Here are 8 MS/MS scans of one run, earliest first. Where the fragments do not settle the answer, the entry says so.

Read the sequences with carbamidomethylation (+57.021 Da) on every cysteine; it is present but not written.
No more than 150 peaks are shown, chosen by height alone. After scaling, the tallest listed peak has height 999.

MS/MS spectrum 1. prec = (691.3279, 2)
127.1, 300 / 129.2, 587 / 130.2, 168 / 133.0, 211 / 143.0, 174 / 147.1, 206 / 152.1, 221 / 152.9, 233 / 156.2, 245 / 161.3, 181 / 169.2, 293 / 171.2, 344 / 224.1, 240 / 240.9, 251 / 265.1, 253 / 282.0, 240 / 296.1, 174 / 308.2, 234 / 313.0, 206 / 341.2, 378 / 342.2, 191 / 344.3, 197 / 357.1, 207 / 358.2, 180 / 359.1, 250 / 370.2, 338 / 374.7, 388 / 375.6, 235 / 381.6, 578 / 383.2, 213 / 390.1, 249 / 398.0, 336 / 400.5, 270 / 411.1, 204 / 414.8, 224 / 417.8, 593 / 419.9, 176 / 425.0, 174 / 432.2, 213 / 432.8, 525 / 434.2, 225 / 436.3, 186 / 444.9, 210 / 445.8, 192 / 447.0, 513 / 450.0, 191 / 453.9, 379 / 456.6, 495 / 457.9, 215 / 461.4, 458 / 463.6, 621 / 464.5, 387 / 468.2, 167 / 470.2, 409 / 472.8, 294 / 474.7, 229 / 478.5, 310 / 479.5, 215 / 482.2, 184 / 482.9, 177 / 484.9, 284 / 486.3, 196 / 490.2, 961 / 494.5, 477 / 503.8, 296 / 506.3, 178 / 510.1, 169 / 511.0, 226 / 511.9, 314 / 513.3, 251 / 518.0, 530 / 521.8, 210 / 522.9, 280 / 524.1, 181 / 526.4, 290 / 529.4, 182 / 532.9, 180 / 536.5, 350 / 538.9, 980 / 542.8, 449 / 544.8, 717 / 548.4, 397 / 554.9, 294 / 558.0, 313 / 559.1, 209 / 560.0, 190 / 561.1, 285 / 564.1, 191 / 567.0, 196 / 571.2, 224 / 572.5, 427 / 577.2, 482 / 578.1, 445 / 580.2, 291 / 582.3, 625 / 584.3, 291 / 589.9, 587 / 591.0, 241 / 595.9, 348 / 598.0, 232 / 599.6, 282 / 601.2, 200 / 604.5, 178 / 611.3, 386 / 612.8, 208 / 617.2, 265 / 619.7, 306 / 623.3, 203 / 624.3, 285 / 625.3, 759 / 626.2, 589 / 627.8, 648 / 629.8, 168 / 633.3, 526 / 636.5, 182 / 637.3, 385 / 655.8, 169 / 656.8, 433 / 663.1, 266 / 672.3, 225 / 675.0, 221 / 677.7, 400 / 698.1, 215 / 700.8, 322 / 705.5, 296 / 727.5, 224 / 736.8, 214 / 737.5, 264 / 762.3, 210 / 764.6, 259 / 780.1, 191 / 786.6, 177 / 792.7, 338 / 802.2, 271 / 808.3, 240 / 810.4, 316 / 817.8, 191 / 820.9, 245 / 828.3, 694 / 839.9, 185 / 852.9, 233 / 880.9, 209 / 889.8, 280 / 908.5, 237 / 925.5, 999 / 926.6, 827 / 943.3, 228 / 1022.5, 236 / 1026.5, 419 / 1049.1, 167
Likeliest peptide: TSST[Phospho]PTTPERPK
P(correct): 65%
Other possibilities: T[Phospho]SSTPTTPERPK (15%); TS[Phospho]STPTTPERPK (10%); TSS[Phospho]TPTTPERPK (5%)
The doubt is over which residue is modified.
Identified fragments (top candidate): 147.1 = y1 +K, 727.5 = y6, 828.3 = y7 +T, 925.5 = y8 +P, 359.1 = b4-H3PO4

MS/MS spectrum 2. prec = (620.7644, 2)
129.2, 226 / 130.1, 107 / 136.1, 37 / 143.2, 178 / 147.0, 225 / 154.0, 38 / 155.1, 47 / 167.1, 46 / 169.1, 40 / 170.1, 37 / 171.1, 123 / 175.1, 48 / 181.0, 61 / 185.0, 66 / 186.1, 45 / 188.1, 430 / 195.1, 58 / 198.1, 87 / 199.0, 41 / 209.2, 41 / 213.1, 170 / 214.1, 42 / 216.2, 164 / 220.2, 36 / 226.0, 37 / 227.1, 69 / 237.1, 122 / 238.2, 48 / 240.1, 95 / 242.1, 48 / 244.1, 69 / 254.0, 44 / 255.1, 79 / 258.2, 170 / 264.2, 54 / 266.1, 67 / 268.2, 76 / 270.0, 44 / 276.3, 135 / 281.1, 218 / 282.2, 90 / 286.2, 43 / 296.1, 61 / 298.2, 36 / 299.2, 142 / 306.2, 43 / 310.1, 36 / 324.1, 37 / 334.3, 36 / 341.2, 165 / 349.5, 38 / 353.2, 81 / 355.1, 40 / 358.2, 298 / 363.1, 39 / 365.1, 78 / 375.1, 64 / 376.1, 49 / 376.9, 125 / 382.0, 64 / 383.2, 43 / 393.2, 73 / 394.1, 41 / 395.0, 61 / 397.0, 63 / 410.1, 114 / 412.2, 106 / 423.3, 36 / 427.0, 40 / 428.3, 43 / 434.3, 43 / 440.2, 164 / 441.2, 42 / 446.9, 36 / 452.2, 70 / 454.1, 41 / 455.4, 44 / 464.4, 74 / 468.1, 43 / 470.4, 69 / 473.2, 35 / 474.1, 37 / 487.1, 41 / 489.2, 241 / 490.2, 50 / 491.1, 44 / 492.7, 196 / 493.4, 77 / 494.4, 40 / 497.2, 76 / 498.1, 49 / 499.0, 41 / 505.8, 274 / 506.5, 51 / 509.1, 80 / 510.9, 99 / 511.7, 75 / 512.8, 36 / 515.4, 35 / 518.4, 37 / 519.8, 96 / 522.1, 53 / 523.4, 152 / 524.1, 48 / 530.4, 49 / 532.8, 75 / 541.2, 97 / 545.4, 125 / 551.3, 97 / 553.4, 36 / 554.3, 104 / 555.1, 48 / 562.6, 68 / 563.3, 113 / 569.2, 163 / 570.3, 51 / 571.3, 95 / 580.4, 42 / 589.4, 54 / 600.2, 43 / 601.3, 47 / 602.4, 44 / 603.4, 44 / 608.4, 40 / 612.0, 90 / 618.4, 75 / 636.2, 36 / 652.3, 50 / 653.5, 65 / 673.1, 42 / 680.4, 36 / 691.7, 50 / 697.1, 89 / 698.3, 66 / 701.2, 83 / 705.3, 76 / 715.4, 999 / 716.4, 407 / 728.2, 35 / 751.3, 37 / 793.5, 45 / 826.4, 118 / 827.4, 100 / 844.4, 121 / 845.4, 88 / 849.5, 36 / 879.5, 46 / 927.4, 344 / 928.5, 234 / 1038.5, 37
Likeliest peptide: NTT[Phospho]EPENVEK
P(correct): 60%
Other possibilities: NT[Phospho]TEPENVEK (40%)
The doubt is over which residue is modified.
Identified fragments (top candidate): 147.0 = y1 +K, 276.3 = y2 +E, 375.1 = y3 +V, 489.2 = y4 +N, 618.4 = y5 +E, 715.4 = y6 +P, 844.4 = y7 +E, 216.2 = b2 +NT, 397.0 = b3 +T[Phospho], 129.2 = y1-H2O, 258.2 = y2-H2O, 826.4 = y7-H2O, 927.4 = y8-H3PO4, 198.1 = b2-H2O, 299.2 = b3-H3PO4, 428.3 = b4-H3PO4, 509.1 = b4-NH3, 188.1 = a2, 358.2 = y3-NH3 or y6 2+, 612.0 = precursor-H2O 2+, 490.2 = y4 iso1, 716.4 = y6 iso1, 928.5 = y8-H3PO4 iso1

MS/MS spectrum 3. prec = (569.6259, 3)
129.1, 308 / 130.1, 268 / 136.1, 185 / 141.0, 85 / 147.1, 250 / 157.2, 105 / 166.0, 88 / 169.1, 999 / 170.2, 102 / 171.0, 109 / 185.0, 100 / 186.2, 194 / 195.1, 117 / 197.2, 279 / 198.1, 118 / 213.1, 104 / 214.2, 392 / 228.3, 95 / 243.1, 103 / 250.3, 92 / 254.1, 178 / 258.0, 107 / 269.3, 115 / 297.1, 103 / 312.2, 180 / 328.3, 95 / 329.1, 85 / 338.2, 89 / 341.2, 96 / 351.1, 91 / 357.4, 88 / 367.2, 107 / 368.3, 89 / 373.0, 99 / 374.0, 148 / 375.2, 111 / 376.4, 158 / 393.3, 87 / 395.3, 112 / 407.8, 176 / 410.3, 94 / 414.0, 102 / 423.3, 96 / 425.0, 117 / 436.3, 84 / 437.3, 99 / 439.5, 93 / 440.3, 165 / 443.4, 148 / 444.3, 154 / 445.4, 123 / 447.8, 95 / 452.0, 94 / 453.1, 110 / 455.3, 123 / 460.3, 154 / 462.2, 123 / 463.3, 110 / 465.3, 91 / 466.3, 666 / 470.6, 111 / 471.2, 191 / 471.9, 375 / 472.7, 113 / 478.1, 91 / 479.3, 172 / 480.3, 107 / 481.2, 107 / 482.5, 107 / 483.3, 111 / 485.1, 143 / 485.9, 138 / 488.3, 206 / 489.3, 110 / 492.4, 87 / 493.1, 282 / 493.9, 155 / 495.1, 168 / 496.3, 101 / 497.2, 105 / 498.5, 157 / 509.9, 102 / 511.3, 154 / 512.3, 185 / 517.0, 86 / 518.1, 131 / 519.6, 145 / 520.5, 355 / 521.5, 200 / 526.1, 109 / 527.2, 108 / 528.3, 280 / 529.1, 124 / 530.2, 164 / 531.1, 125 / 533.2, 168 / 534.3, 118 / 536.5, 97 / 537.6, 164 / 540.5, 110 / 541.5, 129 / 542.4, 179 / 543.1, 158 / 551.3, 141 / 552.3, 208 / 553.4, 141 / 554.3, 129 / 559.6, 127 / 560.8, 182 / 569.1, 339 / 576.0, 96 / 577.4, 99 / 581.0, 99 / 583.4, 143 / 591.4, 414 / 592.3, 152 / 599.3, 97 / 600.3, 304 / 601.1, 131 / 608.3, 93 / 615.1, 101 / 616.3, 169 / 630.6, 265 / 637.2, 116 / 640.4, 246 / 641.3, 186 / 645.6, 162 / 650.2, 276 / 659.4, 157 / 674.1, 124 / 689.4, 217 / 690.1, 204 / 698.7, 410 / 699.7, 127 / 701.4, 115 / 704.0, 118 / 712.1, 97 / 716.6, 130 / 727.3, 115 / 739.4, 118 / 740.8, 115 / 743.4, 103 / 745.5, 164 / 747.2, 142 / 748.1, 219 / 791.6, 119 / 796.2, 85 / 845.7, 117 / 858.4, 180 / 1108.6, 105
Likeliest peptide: VNPVGSS[Phospho]KLEQNNIK
P(correct): 65%
Other possibilities: VNPVGS[Phospho]SKLEQNNIK (35%)
The doubt is over which residue is modified.
Identified fragments (top candidate): 147.1 = y1 +K, 488.3 = y4 +NNI, 616.3 = y5 +Q, 745.5 = y6 +E, 493.9 = y8 2+ +KL, 577.4 = y9 2+ +S[Phospho], 214.2 = b2 +VN, 410.3 = b4 +PV, 129.1 = y1-H2O, 600.3 = y11-H3PO4 2+, 466.3 = y12 3+ or y13-H3PO4 3+, 698.7 = y13-H3PO4 2+ or y12 2+

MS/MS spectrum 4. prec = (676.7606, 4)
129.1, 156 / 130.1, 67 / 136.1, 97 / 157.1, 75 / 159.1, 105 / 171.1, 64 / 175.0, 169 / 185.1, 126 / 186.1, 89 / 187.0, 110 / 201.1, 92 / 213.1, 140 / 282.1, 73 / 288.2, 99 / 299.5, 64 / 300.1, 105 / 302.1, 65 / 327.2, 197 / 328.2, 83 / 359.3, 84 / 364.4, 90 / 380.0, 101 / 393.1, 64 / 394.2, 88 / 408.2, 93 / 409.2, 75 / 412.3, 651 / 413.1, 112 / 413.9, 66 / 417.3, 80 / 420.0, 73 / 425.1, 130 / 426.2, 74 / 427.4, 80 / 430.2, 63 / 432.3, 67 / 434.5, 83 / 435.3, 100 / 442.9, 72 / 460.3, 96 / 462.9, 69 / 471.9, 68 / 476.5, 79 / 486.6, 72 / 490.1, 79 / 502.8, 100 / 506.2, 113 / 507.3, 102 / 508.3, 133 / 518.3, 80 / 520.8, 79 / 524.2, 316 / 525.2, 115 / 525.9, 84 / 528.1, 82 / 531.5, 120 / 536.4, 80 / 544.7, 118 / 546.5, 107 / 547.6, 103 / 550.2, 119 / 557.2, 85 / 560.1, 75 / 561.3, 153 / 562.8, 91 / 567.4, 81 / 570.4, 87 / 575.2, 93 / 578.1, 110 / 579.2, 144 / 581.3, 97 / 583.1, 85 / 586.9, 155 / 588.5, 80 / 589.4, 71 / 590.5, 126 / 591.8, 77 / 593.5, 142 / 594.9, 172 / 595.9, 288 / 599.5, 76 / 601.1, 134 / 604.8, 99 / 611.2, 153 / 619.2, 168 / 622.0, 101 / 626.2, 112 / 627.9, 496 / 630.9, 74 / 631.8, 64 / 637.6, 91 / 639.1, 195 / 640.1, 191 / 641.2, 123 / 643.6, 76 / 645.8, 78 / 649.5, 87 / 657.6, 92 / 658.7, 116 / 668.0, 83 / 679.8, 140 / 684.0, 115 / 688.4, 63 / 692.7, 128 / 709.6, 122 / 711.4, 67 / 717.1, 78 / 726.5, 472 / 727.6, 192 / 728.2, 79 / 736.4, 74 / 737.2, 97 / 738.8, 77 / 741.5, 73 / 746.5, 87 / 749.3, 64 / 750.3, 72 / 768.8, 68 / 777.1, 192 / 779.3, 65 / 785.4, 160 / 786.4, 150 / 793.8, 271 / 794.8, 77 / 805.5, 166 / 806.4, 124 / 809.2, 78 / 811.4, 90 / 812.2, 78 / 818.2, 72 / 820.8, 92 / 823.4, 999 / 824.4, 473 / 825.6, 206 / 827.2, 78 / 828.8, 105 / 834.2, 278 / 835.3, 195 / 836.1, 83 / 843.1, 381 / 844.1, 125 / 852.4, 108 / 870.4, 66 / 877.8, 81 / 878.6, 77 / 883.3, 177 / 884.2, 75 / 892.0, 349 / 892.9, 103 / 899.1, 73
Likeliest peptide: DADSHS[Phospho]DNDHDS[Phospho]PDNVPSDVHLR
P(correct): 50%
Other possibilities: DADS[Phospho]HSDNDHDS[Phospho]PDNVPSDVHLR (45%)
The doubt is over which residue is modified.
Identified fragments (top candidate): 175.0 = y1 +R, 288.2 = y2 +L, 425.1 = y3 +H, 524.2 = y4 +V, 726.5 = y6 +SD, 823.4 = y7 +P, 187.0 = b2 +DA, 302.1 = b3 +D, 777.1 = b13 2+, 679.8 = b12-H3PO4 2+, 159.1 = a2, 412.3 = y7 2+ or b8-H3PO4 2+, 627.9 = b16 3+ or b17-H3PO4 3+, 843.1 = b15-H3PO4 2+ or y15-H3PO4 2+, 892.0 = y15 2+ or b15 2+, 525.2 = y4 iso1, 727.6 = y6 iso1, 824.4 = y7 iso1

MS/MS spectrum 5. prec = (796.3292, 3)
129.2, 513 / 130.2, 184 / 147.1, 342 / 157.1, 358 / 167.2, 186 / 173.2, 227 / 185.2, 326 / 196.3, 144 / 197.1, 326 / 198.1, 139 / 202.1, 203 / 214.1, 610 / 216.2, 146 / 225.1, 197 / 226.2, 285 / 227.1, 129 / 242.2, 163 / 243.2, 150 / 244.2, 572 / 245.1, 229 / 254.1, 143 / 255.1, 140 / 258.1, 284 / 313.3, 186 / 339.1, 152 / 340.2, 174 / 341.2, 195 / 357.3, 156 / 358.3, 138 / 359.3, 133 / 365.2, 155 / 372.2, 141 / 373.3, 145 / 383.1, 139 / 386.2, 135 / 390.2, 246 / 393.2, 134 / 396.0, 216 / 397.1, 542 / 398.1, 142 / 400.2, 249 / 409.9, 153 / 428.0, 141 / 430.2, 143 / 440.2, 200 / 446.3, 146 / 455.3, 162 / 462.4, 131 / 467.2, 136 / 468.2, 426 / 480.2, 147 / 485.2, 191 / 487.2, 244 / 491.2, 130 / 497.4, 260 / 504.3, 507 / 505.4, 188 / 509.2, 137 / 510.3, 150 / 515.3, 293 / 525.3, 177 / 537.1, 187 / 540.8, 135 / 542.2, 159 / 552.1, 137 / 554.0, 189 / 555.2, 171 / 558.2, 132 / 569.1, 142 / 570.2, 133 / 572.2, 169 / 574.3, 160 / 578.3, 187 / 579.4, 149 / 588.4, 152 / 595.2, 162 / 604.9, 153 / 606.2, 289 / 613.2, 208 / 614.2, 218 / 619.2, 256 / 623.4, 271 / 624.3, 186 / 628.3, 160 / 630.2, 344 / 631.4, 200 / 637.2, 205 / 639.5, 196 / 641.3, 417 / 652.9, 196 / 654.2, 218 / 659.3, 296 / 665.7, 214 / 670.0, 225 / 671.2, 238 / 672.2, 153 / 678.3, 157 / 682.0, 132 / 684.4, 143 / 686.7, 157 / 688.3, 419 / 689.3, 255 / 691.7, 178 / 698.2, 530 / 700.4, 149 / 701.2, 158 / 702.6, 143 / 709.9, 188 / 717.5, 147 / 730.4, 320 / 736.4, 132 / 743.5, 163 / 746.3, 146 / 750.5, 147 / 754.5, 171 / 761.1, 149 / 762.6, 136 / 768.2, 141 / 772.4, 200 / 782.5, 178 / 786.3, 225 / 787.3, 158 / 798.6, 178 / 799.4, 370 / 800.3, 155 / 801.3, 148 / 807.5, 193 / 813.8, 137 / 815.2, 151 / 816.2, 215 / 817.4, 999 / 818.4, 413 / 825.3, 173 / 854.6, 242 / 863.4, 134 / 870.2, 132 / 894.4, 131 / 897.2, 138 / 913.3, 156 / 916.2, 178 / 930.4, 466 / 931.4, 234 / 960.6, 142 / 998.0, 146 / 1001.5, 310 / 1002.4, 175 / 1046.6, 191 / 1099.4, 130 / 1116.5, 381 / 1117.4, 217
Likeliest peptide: QIDGASSPSSNEDALES[Phospho]DNNEK
P(correct): 95%
Other possibilities: none found
Bond coverage: 11 of 21
Identified fragments: 147.1 = y1 +K, 390.2 = y3 +NE, 504.3 = y4 +N, 619.2 = y5 +D, 786.3 = y6 +S[Phospho], 1099.4 = y9 +ALE, 242.2 = b2 +QI, 357.3 = b3 +D, 485.2 = b5 +GA, 572.2 = b6 +S, 659.3 = b7 +S, 129.2 = y1-H2O, 688.3 = y6-H3PO4, 817.4 = y7-H3PO4, 1001.5 = y9-H3PO4, 1116.5 = y10-H3PO4, 468.2 = b5-NH3, 641.3 = b7-H2O, 214.1 = a2, 930.4 = b10 or y8-H3PO4, 505.4 = y4 iso1, 818.4 = y7-H3PO4 iso1, 1002.4 = y9-H3PO4 iso1, 1117.4 = y10-H3PO4 iso1

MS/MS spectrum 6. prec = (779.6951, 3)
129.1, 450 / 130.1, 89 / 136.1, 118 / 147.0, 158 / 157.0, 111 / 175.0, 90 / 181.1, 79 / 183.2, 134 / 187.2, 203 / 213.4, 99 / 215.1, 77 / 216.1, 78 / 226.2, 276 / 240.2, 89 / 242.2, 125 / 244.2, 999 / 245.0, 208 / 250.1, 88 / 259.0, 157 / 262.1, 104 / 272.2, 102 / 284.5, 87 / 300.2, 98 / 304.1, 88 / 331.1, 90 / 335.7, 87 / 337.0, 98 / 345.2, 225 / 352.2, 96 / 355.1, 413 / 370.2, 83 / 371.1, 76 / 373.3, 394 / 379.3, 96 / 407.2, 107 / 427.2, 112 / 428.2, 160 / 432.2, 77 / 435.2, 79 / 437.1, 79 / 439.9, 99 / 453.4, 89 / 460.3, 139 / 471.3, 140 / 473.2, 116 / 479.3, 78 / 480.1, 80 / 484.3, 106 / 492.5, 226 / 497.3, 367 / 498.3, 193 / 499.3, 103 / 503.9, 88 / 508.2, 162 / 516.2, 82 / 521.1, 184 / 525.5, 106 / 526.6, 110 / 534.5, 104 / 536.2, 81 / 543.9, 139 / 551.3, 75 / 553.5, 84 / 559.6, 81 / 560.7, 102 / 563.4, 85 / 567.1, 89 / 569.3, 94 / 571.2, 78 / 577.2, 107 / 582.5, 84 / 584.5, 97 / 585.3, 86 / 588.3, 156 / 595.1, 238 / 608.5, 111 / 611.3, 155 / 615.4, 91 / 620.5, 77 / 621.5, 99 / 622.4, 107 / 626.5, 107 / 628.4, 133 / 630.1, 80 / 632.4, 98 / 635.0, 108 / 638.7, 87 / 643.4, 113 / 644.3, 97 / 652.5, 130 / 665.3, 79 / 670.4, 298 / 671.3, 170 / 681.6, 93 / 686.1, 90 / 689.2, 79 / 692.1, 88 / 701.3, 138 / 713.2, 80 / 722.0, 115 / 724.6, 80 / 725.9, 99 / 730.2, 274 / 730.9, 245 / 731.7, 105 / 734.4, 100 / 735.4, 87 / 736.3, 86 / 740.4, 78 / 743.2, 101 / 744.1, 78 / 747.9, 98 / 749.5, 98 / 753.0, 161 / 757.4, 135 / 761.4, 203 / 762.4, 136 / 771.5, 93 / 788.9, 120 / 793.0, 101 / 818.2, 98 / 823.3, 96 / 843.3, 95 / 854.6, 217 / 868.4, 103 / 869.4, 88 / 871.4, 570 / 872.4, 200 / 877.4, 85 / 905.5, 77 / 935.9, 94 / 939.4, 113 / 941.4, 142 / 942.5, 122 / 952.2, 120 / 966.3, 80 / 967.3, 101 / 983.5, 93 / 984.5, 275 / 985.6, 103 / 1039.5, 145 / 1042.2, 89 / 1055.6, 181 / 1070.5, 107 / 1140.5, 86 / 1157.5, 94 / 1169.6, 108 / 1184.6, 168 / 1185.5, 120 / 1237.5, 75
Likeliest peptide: KIQEEENLANSDDT[Phospho]PLDTPK
P(correct): 75%
Other possibilities: KIQEEENLANS[Phospho]DDTPLDTPK (20%)
The doubt is over which residue is modified.
Identified fragments (top candidate): 244.2 = y2 +PK, 345.2 = y3 +T, 460.3 = y4 +D, 670.4 = y6 +PL, 242.2 = b2 +KI, 370.2 = b3 +Q, 628.4 = b5 +EE, 757.4 = b6 +E, 871.4 = b7 +N, 1055.6 = b9 +LA, 1169.6 = b10 +N, 939.4 = b16 2+, 129.1 = y1-H2O, 226.2 = y2-H2O, 983.5 = y9-H3PO4, 1070.5 = y10-H3PO4, 1184.6 = y11-H3PO4, 611.3 = b5-NH3, 740.4 = b6-NH3, 984.5 = y17 2+ or b8, 671.3 = y6 iso1, 872.4 = b7 iso1, 1185.5 = y11-H3PO4 iso1

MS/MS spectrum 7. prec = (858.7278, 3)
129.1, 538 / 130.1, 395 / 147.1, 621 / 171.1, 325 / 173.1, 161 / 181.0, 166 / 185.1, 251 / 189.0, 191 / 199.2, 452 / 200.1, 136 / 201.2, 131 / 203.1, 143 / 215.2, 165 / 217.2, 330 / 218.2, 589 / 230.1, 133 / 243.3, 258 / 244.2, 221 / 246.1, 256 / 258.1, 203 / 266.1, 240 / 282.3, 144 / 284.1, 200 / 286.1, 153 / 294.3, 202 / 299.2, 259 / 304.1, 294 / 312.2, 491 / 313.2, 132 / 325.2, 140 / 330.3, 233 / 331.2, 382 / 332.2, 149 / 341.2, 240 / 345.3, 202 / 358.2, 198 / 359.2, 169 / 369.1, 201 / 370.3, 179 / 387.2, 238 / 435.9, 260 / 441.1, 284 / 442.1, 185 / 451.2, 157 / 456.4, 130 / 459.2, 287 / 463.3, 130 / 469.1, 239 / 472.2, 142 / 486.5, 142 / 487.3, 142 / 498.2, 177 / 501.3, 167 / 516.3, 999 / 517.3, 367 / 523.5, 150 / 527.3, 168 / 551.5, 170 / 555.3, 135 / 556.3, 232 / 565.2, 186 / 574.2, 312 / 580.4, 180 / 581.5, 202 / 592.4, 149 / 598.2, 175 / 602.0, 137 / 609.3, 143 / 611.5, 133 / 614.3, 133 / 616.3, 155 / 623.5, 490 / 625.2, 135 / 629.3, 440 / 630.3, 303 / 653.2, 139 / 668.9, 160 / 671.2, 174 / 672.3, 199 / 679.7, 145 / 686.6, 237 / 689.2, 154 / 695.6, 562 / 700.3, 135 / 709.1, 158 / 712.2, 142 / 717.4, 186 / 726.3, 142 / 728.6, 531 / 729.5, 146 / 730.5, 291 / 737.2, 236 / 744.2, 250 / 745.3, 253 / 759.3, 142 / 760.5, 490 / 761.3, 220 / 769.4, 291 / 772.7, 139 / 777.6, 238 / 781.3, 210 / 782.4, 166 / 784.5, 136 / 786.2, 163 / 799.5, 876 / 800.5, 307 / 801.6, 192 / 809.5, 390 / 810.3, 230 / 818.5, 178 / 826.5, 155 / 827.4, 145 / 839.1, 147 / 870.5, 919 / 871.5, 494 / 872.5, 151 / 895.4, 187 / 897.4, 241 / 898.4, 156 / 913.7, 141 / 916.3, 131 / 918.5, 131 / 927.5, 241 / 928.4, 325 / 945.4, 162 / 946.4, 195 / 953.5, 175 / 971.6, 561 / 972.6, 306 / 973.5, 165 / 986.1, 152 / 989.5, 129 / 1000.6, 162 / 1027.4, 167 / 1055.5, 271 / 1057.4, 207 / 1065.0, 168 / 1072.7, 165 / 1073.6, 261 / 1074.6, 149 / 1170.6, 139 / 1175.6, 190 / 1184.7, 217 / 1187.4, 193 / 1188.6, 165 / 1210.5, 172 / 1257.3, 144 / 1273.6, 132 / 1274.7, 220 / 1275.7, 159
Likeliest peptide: ESLENDKEQESDTTAS[Phospho]TLGQIAK
P(correct): 80%
Other possibilities: ESLENDKEQESDTTAST[Phospho]LGQIAK (15%)
The doubt is over which residue is modified.
Identified fragments (top candidate): 147.1 = y1 +K, 218.2 = y2 +A, 331.2 = y3 +I, 516.3 = y5 +GQ, 629.3 = y6 +L, 730.5 = y7 +T, 897.4 = y8 +S[Phospho], 1170.6 = y11 +TTA, 217.2 = b2 +ES, 945.4 = b8, 602.0 = b10 2+ +QE, 129.1 = y1-H2O, 799.5 = y8-H3PO4, 870.5 = y9-H3PO4, 971.6 = y10-H3PO4, 555.3 = b5-H2O, 671.2 = b6-NH3, 928.4 = b8-NH3, 1055.5 = b9-H2O, 459.2 = b4 or y4, 1073.6 = b20-H3PO4 2+ or b9, 517.3 = y5 iso1, 800.5 = y8-H3PO4 iso1, 871.5 = y9-H3PO4 iso1, 898.4 = y8 iso1, 972.6 = y10-H3PO4 iso1

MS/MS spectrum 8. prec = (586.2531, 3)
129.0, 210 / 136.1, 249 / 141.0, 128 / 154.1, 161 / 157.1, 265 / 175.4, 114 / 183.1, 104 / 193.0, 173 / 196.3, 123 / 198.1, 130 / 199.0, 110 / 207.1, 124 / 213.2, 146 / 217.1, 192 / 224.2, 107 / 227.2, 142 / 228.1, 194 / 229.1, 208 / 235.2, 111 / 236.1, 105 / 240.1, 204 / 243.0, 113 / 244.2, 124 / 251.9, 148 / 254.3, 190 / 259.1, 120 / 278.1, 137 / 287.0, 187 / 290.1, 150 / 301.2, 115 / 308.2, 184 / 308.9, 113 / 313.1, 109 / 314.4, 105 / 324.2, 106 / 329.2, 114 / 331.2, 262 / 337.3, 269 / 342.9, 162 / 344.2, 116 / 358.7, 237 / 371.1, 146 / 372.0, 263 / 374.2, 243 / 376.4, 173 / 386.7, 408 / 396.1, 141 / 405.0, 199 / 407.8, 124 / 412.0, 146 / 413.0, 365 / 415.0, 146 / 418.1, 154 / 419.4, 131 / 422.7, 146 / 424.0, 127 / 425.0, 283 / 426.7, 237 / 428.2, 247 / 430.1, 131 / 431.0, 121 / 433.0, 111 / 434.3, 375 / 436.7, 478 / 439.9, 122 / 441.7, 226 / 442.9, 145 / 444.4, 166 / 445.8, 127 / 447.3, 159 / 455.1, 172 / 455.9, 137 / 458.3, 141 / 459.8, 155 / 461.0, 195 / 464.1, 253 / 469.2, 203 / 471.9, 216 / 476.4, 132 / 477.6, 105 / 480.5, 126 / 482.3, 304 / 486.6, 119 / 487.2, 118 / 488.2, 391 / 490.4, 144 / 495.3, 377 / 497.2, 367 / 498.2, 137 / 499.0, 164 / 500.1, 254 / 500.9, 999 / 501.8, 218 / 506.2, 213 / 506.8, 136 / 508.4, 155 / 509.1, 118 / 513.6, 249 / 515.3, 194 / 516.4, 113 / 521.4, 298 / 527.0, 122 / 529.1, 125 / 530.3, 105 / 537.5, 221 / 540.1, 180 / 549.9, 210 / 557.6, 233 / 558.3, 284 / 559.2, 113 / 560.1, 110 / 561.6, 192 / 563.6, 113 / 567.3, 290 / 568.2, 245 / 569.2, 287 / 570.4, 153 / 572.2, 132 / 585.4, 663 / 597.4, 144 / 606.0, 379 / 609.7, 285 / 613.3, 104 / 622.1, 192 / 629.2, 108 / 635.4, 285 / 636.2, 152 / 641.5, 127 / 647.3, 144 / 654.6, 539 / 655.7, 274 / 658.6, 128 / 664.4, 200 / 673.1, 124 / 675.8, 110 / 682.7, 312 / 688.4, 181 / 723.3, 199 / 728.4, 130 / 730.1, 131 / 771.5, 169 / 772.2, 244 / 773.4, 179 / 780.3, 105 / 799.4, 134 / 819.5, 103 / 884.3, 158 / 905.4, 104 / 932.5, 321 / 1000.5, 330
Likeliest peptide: TS[Phospho]T[Phospho]PPLPMHFNAQR
P(correct): 45%
Other possibilities: T[Phospho]ST[Phospho]PPLPMHFNAQR (30%); T[Phospho]S[Phospho]TPPLPMHFNAQR (15%)
The doubt is over which residue is modified.
Identified fragments (top candidate): 374.2 = y3 +AQR, 488.2 = y4 +N, 386.7 = y6 2+ +HF, 1000.5 = y8 +PM, 500.9 = y8 2+, 606.0 = y10 2+ +PL, 654.6 = y11 2+ +P, 436.7 = y11 3+, 497.2 = y12 3+ +T[Phospho], 635.4 = y5 or b10 2+

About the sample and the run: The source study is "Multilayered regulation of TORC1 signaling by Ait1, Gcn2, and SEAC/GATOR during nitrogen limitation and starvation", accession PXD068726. Derived from Saccharomyces cerevisiae. The digestion used trypsin. Note that the instrument was Orbitrap Fusion Lumos. Expect fragment mass errors of up to 0.5 m/z.